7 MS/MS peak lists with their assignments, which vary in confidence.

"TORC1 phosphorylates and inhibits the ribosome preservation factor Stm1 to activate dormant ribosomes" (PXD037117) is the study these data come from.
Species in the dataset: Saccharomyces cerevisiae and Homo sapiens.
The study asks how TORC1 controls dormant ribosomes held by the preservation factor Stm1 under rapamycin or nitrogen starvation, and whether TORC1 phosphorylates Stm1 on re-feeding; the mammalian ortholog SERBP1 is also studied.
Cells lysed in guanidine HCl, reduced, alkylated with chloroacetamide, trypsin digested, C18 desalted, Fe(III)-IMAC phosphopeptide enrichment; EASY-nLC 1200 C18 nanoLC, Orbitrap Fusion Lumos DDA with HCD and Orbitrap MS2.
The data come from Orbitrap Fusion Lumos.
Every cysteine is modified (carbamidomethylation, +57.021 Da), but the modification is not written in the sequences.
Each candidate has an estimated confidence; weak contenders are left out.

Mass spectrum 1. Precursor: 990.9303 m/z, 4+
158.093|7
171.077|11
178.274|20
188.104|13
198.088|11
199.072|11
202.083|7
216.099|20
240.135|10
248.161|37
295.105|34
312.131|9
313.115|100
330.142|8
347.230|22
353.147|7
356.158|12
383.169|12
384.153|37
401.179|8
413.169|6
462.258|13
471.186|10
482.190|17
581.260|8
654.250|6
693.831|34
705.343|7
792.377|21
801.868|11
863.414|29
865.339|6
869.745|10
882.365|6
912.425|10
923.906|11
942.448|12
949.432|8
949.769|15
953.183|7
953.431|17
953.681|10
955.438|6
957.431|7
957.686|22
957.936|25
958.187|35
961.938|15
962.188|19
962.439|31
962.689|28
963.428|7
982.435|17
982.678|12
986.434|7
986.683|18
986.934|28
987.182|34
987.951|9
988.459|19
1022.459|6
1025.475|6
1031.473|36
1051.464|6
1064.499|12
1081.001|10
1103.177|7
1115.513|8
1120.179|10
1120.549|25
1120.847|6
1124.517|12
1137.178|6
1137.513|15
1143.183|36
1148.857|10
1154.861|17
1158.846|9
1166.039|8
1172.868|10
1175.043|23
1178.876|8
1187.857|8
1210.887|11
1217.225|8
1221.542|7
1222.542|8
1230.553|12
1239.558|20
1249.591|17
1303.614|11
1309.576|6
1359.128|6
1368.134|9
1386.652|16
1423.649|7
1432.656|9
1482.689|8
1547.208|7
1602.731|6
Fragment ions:
248.161 y2 +TK
347.230 y3 +V
462.258 y4 +D
705.343 y6 +NE
792.377 y7 +S
863.414 y8 +A
1120.549 y10 +EK
1249.591 y11 +E
1386.652 y12 +H
693.831 y12++
1602.731 y14 +TD
801.868 y14++
923.906 y16++ +ED
987.951 y17++ +K
1031.473 y18++ +S
1081.001 y19++ +V
1124.517 y20++ +S
1175.043 y21++ +T
1239.558 y22++ +E
1303.614 y23++ +K
1368.134 y24++ +E
912.425 y24+++
1432.656 y25++ +E
955.438 y25+++
988.459 y26+++ +V
1064.499 y28+++ +VE
216.099 b2 +QS
330.142 b3 +N
401.179 b4 +A
1022.459 y18-H2O++
1115.513 y20-H2O++
1166.039 y21-H2O++
1359.128 y24-H2O++
1423.649 y25-H2O++
198.088 b2-H2O
199.072 b2-NH3
312.131 b3-H2O
313.115 b3-NH3
383.169 b4-H2O
384.153 b4-NH3
471.186 b5-NH3
188.104 a2
986.434 prec-H2O++++
986.683 prec-NH3++++
202.083 SN internal
986.934 prec-NH3++++ M+1
987.182 prec-NH3++++ M+2
Interpretation: QSNASS[Phospho]DVEVEEKETSVSKEDTDHEEKASNEDVTK
Assignment confidence: 0.90
Next best: QSNAS[Phospho]SDVEVEEKETSVSKEDTDHEEKASNEDVTK 0.05

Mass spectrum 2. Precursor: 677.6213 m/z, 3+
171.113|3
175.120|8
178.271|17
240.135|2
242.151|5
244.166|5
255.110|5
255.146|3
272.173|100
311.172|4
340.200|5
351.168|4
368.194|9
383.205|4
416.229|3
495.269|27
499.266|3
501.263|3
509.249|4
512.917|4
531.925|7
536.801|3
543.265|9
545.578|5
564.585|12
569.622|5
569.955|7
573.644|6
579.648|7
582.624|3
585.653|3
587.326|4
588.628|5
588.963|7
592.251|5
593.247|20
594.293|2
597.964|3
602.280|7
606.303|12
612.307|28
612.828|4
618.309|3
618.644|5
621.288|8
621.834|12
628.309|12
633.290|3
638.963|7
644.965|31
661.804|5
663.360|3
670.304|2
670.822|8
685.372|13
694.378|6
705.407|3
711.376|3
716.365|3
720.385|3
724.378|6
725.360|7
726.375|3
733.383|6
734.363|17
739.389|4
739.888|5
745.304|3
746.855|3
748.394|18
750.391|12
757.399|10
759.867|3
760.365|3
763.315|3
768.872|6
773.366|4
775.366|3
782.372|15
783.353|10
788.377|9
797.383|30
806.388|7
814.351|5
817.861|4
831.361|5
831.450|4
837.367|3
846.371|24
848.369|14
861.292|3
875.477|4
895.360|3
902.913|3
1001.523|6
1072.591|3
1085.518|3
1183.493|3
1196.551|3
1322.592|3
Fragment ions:
175.120 y1 +R
272.173 y2 +P
593.247 y5 +PGS[Phospho]
861.292 y7 +TS[Phospho]
1183.493 y10 +PPK
592.251 y10++
670.304 y11++ +R
783.353 y13++ +PE
895.360 y15++ +GS[Phospho]
242.151 b3 +AGL
848.369 b8
255.146 y2-NH3
495.269 y5-H3PO4
763.315 y7-H3PO4
1085.518 y10-H3PO4
543.265 y10-H3PO4++
734.363 y13-H3PO4++
817.861 y14-H3PO4++
846.371 y15-H3PO4++
902.913 y16-H3PO4++
368.194 b5-H3PO4
594.293 b7-H3PO4
750.391 b8-H3PO4
1072.591 b11-H3PO4
536.801 b11-H3PO4++
587.326 b12-H3PO4++
670.822 b13-H3PO4++
644.965 prec-H3PO4+++
171.113 GL internal
383.205 PER internal
705.407 PERPPK internal
Interpretation: AGLGS[Phospho]PERPPKTS[Phospho]PGS[Phospho]PR
Assignment confidence: 0.95
Next best: none found

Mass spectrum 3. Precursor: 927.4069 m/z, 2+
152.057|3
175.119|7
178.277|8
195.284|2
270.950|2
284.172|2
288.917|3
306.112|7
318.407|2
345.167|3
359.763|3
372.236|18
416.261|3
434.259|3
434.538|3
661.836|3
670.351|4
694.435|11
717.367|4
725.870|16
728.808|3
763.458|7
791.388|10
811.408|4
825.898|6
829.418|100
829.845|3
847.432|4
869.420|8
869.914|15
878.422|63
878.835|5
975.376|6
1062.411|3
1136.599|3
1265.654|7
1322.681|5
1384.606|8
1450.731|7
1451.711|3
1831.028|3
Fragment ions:
372.236 b3 +SKR
694.435 b6 +PPK
1136.599 b10
1265.654 b11 +E
1322.681 b12 +G
661.836 b12++
1450.731 b13 +Q
725.870 b13++
791.388 b14++ +M
306.112 y3-H3PO4
975.376 y9-H3PO4
1062.411 y10-H3PO4
1384.606 y13-H3PO4
763.458 b7-H2O
717.367 b13-NH3++
825.898 b15-H3PO4++
878.422 prec-H3PO4++
1451.711 b13 M+1
Interpretation: SKRPPKSPEEEGQMS[Phospho]S
Assignment confidence: 0.95
Next best: none found

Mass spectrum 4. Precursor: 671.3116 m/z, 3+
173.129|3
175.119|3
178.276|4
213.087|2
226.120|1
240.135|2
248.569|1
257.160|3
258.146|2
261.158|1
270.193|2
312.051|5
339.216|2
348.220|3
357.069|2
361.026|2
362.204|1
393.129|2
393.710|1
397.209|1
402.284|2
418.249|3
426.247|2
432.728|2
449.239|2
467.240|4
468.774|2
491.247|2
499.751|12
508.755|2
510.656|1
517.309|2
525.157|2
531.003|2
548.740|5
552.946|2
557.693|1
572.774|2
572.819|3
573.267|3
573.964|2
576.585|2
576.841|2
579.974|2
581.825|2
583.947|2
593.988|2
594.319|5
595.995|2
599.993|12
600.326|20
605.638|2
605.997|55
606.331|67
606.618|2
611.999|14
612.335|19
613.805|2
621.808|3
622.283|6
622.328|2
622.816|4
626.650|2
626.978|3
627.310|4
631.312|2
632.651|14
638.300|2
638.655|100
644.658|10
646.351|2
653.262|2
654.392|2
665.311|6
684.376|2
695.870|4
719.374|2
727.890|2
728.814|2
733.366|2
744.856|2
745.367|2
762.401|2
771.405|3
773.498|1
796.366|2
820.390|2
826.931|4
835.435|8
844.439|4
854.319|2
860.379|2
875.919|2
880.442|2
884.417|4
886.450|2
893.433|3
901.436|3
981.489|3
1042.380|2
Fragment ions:
362.204 y3 +SQK
449.239 y4 +S
665.311 y6 +SE
880.442 y8 +SK
981.489 y9 +T
491.247 y9++
744.856 y13++
270.193 b2 +RL
397.209 b6++
432.728 b7++ +A
257.160 y2-H2O
258.146 y2-NH3
695.870 y13-H3PO4++
339.216 b3-H2O
426.247 b4-H3PO4
348.220 b6-H3PO4++
467.240 b8-H3PO4++
733.366 b13-H3PO4++
820.390 b15-H3PO4++
860.379 b15-H2O++
884.417 b16-H3PO4++
638.655 prec-H3PO4+++
745.367 y13++ M+1
Interpretation: RLSS[Phospho]LRAS[Phospho]TSKSESSQK
Assignment confidence: 0.55
Next best: RLS[Phospho]SLRAS[Phospho]TSKSESSQK 0.40

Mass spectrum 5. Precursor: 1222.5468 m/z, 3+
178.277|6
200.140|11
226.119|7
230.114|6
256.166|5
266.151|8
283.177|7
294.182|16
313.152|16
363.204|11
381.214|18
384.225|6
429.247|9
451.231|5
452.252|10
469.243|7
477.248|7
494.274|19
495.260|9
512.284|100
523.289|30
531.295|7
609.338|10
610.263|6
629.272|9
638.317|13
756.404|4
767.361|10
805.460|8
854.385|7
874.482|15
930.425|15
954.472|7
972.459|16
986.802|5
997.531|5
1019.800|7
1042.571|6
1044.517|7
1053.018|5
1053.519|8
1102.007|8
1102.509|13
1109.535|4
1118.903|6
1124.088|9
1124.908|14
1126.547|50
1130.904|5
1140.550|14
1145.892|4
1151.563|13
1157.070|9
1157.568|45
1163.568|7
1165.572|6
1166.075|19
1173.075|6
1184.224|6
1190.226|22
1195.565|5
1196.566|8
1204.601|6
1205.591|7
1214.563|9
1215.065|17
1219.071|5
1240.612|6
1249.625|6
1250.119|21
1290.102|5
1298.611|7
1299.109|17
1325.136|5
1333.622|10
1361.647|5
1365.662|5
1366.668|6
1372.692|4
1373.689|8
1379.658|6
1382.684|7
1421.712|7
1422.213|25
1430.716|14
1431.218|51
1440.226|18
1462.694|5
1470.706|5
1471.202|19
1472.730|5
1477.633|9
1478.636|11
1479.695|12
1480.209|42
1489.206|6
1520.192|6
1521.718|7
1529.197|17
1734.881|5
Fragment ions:
294.182 y2 +FK
381.214 y3 +S
452.252 y4 +A
523.289 y5 +A
638.317 y6 +D
767.361 y7 +E
930.425 y8 +Y
1126.547 y10 +PV
1477.633 y13 +PSS[Phospho]
1102.007 y19++
1214.563 y21++ +PQ
1298.611 y23++ +PA
200.140 b2 +AK
429.247 b4 +TQ
610.263 b5 +T[Phospho]
363.204 y3-H2O
1195.565 y11-H3PO4
1379.658 y13-H3PO4
1053.018 y19-H3PO4++
1165.572 y21-H3PO4++
1249.625 y23-H3PO4++
1290.102 y23-NH3++
1479.695 y27-H3PO4++
1520.192 y27-NH3++
283.177 b3-H2O
512.284 b5-H3PO4
609.338 b6-H3PO4
805.460 b8-H3PO4
972.459 b9-H3PO4
1140.550 b11-H3PO4
1365.662 b13-H3PO4
226.119 PQ internal
230.114 TQ internal
266.151 PAP internal
629.272 PPVS[Phospho]PA internal
1053.519 y19-H3PO4++ M+1
1102.509 y19++ M+1
1215.065 y21++ M+1
1299.109 y23++ M+1
1366.668 b13-H3PO4 M+1
1478.636 y13 M+1
Interpretation: AKTQT[Phospho]PPVS[Phospho]PAPQPTEERLPSS[Phospho]PVYEDAASFK
Assignment confidence: 0.85
Next best: AKTQT[Phospho]PPVS[Phospho]PAPQPTEERLPS[Phospho]SPVYEDAASFK 0.10

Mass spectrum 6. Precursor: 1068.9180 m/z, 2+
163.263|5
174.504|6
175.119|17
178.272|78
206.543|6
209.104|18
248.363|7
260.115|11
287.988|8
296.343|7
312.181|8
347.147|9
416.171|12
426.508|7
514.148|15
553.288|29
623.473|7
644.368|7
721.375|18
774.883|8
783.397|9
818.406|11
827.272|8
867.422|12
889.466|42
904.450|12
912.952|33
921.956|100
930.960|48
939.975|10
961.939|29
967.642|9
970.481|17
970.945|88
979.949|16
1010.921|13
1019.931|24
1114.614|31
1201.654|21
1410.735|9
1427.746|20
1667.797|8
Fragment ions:
175.119 y1 +R
312.181 y2 +H
553.288 y5 +PGS
721.375 y7 +PA
889.466 y9 +PA
1114.614 y11 +PK
1201.654 y12 +S
1427.746 y14 +PE
209.104 b2 +HA
1019.931 prec-H3PO4++
Interpretation: HAS[Phospho]S[Phospho]S[Phospho]PESPKPAPAPGSHR
Assignment confidence: 0.98
Next best: none found

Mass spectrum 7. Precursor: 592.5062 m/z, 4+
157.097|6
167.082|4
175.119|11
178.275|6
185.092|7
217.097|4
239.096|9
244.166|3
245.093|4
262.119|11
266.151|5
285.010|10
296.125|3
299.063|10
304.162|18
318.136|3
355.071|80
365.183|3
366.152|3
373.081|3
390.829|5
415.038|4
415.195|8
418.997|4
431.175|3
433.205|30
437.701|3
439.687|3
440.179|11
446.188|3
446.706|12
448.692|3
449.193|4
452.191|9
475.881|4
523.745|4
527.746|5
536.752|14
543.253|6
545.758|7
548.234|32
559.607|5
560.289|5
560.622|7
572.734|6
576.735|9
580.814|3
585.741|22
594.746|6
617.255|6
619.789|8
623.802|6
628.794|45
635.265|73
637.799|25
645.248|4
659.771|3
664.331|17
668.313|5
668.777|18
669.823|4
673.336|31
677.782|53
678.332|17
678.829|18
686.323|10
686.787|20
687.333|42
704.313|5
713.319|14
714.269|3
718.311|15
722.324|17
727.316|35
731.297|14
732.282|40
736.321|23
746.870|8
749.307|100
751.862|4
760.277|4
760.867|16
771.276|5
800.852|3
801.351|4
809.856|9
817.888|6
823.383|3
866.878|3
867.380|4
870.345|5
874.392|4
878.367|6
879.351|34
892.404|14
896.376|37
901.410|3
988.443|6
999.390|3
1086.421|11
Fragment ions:
175.119 y1 +R
304.162 y2 +E
433.205 y3 +E
548.234 y4 +D
635.265 y5 +S
318.136 y5++
749.307 y6 +N
896.376 y7 +F
448.692 y7++
415.195 b3 +ERE
686.323 b5 +RD
823.383 b6 +H
594.746 b9++ +S[Phospho]PT
686.787 b11++ +PS
736.321 b12++ +V
809.856 b13++ +F
866.878 b14++ +N
617.255 y5-H2O
731.297 y6-H2O
732.282 y6-NH3
366.152 y6-H2O++
878.367 y7-H2O
879.351 y7-NH3
439.687 y7-H2O++
440.179 y7-NH3++
668.313 b5-H2O
892.404 b7-H3PO4
446.706 b7-H3PO4++
545.758 b9-H3PO4++
585.741 b9-H2O++
637.799 b11-H3PO4++
677.782 b11-H2O++
687.333 b12-H3PO4++
727.316 b12-H2O++
760.867 b13-H3PO4++
800.852 b13-H2O++
817.888 b14-H3PO4++
157.097 PS-CO internal
167.082 PS-H2O internal
185.092 PS internal
262.119 FN internal
801.351 b13-H2O++ M+1
867.380 b14++ M+1
Interpretation: ERERDHS[Phospho]PTPSVFNSDEER
Assignment confidence: 0.98
Next best: none found